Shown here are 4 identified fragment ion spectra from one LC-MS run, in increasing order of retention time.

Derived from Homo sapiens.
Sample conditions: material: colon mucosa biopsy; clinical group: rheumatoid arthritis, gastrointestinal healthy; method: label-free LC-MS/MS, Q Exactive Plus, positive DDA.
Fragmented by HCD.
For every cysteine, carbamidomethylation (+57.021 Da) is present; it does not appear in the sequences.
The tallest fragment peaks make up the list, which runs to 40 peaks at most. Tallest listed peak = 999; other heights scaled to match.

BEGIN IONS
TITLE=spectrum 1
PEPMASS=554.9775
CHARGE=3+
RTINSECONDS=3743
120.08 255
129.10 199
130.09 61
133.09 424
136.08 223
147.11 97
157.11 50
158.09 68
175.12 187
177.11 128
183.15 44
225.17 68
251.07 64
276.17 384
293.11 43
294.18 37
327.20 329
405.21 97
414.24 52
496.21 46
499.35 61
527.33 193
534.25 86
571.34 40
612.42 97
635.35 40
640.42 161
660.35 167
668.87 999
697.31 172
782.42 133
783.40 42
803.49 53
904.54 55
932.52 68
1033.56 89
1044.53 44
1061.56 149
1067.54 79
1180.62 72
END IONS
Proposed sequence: [Acetyl]-GVKRISGLIYEETR - 99%
Mods: acetylation on the N-terminus
Bonds covered: 8 of 13
From protein: Histone H4 (H4C1, P62805)
Protein positions: 43-56
Species: Homo sapiens
Measured neutral mass: 1661.911 Da
Fragment ions: imm. Y (136.08) | y1-H2O (157.11) | y1-NH3 (158.09) | y1 (175.12) | y2 (276.17) | internal-YE (293.11) | b3 (327.20) | y3 (405.21) | internal-RISG (414.24) | y4 (534.25) | y11-NH3++ (660.35) | y11++ (668.87) | y5 (697.31) | y9 (1067.54) | y10 (1180.62)

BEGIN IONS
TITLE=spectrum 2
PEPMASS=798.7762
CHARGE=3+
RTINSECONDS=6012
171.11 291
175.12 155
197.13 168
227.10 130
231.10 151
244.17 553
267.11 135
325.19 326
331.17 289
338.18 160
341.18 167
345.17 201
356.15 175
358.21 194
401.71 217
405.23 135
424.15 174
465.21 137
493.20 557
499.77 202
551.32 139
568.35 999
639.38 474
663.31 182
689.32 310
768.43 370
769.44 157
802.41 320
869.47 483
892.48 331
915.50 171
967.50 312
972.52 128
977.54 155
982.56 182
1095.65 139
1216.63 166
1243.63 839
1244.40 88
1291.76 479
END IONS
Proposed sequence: [Acetyl]-ELRVAPEEHPVLLTEAPLNPK - 99%
Mods: acetylation on the N-terminus
Bonds covered: 11 of 20
Measured neutral mass: 2393.307 Da
Fragment ions: internal-VA (171.11) | internal-PV (197.13) | internal-PE (227.10) | internal-TE (231.10) | y2 (244.17) | internal-EH (267.11) | internal-PLN (325.19) | y3-NH3 (341.18) | internal-PEE (356.15) | y3 (358.21) | internal-PEEH (493.20) | y5-NH3 (551.32) | y5 (568.35) | y6 (639.38) | internal-PEEHPV (689.32) | y7 (768.43) | y8 (869.47) | y16++ (892.48) | y18++ (977.54) | y9 (982.56) | y10 (1095.65) | y12 (1291.76)

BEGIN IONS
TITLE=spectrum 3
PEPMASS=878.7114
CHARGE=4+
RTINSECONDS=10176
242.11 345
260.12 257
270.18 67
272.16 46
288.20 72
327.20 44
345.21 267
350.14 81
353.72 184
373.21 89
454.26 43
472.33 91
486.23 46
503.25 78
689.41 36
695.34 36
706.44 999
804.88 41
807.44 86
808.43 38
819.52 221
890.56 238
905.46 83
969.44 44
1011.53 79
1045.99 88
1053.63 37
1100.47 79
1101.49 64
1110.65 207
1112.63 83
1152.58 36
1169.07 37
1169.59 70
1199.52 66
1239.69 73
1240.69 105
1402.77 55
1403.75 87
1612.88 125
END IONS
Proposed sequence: SGRTTGIVM[Oxidation]DSGDGVTHIVPIYEGYALPHAILR - 90%
Mods: oxidation on M9
Bonds covered: 11 of 32
From protein: Beta-actin-like protein 2 (ACTBL2, Q562R1)
Protein positions: 146-178
Species: Homo sapiens
Measured neutral mass: 3510.816 Da
Fragment ions: internal-TTG-H2O (242.11) | internal-TTG (260.12) | internal-GIV (270.18) | internal-TGI (272.16) | y2 (288.20) | y6-NH3++ (345.21) | internal-YEG (350.14) | y6++ (353.72) | internal-TTGI (373.21) | y4 (472.33) | b5-NH3 (486.23) | b5 (503.25) | y6-NH3 (689.41) | y6 (706.44) | y7 (819.52) | y8 (890.56) | y9 (1053.63) | y10 (1110.65) | y11 (1239.69) | y11 iso1 (1240.69) | y12 (1402.77) | y14 (1612.88)

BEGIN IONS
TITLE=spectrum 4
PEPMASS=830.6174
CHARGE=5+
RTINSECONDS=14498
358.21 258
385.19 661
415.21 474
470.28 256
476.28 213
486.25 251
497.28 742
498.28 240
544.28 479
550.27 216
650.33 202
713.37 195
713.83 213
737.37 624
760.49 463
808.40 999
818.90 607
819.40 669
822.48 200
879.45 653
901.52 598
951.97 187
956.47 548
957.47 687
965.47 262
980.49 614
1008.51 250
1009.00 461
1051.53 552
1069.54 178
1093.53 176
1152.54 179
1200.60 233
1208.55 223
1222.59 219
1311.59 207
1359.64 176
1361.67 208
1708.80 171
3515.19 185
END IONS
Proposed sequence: MAEREIVRDIKEKLCYVALDFEQEMATAASSSSLEK via the M+1 peak - 90%
Mods: only the fixed ones
Bonds covered: 9 of 35
From protein: POTE ankyrin domain family member E (POTEE, Q6S8J3)
Protein positions: 903-938
Species: Homo sapiens
Measured neutral mass: 4148.051 Da (M+1 peak)
Fragment ions: b7++ (415.21) | y4 (476.28) | y6 (650.33) | y7 (737.37) | y8 (808.40) | y9 (879.45) | y10 (980.49) | b16-H2O++ (1009.00) | y11 (1051.53) | y13 (1311.59)
Another precursor seems to contribute: AFITHGGTNGIYEAIYHGIPMVGIPLFADQHDNIAHMK [z=5] - y4 (486.25) | y6 (713.37) | y8 (965.47) | b11 (1069.54) | y10 (1208.55)